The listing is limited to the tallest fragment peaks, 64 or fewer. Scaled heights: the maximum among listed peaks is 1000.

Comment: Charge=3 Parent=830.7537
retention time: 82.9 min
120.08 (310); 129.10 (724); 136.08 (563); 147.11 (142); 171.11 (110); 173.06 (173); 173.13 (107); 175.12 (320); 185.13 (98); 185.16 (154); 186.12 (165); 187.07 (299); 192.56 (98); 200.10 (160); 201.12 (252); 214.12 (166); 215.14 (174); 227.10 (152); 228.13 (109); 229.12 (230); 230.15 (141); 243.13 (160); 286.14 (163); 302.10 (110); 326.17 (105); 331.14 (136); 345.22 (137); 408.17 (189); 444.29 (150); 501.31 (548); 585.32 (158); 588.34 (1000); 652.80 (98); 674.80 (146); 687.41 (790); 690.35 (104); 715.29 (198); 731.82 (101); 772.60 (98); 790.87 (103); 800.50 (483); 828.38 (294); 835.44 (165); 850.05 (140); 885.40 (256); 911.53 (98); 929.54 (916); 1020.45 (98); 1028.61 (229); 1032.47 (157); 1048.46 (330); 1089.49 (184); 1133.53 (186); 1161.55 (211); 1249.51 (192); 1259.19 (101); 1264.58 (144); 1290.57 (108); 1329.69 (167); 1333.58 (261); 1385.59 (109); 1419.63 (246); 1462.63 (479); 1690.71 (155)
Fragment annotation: 588.34 is y6, 929.54 is y9, 687.41 is y7, 136.08 is imm(Y), 501.31 is y5, 800.50 is y8, 1462.63 is b13, 1048.46 is b9, 175.12 is y1, 120.08 is imm(F), 187.07 is int. GE, 828.38 is b7, 1333.58 is b12, 885.40 is b8, 201.12 is int. LD-CO, 229.12 is int. LD, 1028.61 is y10, 1161.55 is b10, 715.29 is b6, 215.14 is int. EL-CO, 173.06 is int. DG, 1329.69 is y13, 214.12 is b2, 186.12 is a2, 286.14 is int. LDG, 243.13 is int. EL, 444.29 is y4, 345.22 is y3, 171.11 is int. LG, 302.10 is int. DGE, 731.82 is b13 2+, 911.53 is y9-H2O
Assignment: [+43.0058]-AVC[+57.0215]GFHLGYLDGEVELVSGVVAR (prob. 99%)
Chemical formula: C110H172N30O34S
Error: +0.8 ppm
Share of listed intensity explained: 66%
Bonds covered: 16 of 22
Protein's organism: Homo sapiens
Measured neutral mass: 2489.239 Da
Residues the ladder does not order: A1-V2, C3-H6, D11-G12, V21-A22

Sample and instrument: Source organism: Homo sapiens. The protease here was trypsin. Acquired with HCD fragmentation.